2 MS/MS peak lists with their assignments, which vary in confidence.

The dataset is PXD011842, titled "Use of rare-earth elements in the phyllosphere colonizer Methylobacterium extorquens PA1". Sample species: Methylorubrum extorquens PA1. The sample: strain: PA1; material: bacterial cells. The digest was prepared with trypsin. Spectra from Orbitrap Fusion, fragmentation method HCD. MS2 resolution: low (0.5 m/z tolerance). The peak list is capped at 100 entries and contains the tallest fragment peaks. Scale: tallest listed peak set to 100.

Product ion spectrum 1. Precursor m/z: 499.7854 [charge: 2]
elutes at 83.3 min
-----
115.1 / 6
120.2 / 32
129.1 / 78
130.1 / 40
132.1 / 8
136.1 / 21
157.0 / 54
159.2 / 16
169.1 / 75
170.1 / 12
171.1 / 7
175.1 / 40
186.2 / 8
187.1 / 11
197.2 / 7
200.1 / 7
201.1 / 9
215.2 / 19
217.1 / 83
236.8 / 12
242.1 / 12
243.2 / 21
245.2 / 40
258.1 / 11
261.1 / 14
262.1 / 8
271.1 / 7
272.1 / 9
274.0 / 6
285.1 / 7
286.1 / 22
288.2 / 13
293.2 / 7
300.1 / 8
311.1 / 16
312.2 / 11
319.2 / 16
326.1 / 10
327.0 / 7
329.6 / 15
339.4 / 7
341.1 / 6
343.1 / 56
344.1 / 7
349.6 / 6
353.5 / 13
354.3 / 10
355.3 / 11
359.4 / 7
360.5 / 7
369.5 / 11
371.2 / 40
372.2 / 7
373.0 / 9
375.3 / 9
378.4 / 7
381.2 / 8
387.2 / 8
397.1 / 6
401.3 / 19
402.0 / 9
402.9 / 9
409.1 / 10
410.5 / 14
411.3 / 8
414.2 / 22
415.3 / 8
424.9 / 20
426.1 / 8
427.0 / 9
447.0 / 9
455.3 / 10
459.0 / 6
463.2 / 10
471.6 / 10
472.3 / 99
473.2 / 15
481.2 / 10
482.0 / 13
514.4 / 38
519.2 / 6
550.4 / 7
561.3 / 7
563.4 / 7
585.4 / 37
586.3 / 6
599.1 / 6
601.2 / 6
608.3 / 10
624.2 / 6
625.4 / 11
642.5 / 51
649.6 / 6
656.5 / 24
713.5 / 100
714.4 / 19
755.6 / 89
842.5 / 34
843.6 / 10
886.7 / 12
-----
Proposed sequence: (carb)-LEGALPSLR
ID confidence: 45%
Could also be: (carb)-IEGALPSLR (prob. 45%)
The I/L forms fit the peaks equally well.
Peak annotations (top candidate): 175.1 [y1], 288.2 [y2], 375.3 [y3], 472.3 [y4], 236.8 [y4^2+], 585.4 [y5], 293.2 [y5^2+], 656.5 [y6], 713.5 [y7], 842.5 [y8], 157.0 [b1], 286.1 [b2], 343.1 [b3], 414.2 [b4], 271.1 [y2-NH3], 455.3 [y4-NH3], 129.1 [a1], 258.1 [a2], 415.3 [b4 isotope], 473.2 [y4 isotope], 586.3 [y5 isotope], 714.4 [y7 isotope], 843.6 [y8 isotope]

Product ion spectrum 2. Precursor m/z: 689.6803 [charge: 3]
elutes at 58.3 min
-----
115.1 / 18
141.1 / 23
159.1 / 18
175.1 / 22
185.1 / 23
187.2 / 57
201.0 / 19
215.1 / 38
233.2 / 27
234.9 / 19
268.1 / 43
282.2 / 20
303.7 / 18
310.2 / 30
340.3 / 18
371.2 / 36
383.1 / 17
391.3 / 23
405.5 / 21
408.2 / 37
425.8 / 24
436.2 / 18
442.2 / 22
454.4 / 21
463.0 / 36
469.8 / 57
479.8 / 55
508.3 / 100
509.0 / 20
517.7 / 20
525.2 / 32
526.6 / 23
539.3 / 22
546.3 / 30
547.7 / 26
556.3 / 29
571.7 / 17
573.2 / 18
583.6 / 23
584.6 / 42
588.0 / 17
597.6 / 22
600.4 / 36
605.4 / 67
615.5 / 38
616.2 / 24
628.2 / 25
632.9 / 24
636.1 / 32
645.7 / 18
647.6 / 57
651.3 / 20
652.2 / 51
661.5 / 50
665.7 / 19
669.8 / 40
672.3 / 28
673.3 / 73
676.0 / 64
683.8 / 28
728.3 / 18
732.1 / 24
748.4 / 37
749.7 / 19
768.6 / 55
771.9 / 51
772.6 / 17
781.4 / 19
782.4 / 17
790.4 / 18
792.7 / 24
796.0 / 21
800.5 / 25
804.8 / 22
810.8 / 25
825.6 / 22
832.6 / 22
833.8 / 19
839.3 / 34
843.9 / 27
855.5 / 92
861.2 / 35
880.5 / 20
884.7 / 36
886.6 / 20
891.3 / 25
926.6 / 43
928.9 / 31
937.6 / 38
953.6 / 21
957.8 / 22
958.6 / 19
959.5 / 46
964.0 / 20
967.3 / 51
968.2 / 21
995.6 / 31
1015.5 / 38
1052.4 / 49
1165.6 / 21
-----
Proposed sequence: (carb)-APPRPVYVEGPIC(cam)HFER
ID confidence: 75%
Peak annotations: 175.1 [y1], 748.4 [y5], 861.2 [y6], 958.6 [y7], 1015.5 [y8], 508.3 [y8^2+], 469.8 [y11^3+], 928.9 [y15^2+], 115.1 [b1], 233.2 [b4^2+], 661.5 [b6], 683.8 [precursor-H2O^3+]